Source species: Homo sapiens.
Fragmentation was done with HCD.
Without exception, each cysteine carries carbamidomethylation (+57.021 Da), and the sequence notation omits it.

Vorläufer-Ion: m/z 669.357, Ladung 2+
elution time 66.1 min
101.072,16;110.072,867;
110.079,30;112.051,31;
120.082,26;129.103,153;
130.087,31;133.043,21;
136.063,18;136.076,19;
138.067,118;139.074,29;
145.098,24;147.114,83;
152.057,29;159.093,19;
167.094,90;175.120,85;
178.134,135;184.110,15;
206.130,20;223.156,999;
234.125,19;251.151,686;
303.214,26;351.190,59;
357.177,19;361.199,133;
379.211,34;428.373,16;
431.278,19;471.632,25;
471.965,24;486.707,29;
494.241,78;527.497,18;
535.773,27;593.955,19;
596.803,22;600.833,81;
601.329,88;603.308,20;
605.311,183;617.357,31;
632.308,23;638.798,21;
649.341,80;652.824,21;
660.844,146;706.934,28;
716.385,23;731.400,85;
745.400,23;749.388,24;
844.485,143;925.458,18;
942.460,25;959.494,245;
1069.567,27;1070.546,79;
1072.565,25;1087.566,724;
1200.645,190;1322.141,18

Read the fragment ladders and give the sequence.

Since the precursor at m/z 669.357 has charge 2+, its neutral mass is 1336.699 Da.

Take water plus a proton (19.018) as the start and read the y series from the C-terminus:
y1 147.114: +128.096 = K
y2 303.214: +156.100 = R
y3 431.278: +128.064 = Q
y4 617.357: +186.079 = W
y5 731.400: +114.043 = N
y6 844.485: +113.085 = L/I
y7 959.494: +115.009 = D
y8 1087.566: +128.072 = Q
y9 1200.645: +113.079 = L/I
Last y -> MH+ (whole peptide): 137.06 = H

b ions in order from the N-terminus, measured from a proton (1.007):
b2 251.151: +250.144 = possibly H + L/I (order not shown)
b3 379.211: +128.060 = Q
b4 494.241: +115.030 = D

HIQDLNWQRK matches; calculated mass 1336.700 Da. Telling L from I takes more than these masses.

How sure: 99%
Matched peaks: immonium Q (101.072), immonium H (110.072), y1-H2O (129.103), y1-NH3 (130.087), y1 (147.114), immonium W (159.093), a2 (223.156), b2 (251.151), y2 (303.214), int(IQD) (357.177), b3-H2O (361.199), b3 (379.211), y3 (431.278), b4 (494.241), y8-NH3 2+ (535.773), y9 2+ (600.833), y9 2+ iso1 (601.329), y4 (617.357), parent-NH3 2+ (660.844), y5 (731.400), y6 (844.485), y7 (959.494), y8-H2O (1069.567), y8-NH3 (1070.546), y8 (1087.566), y9 (1200.645)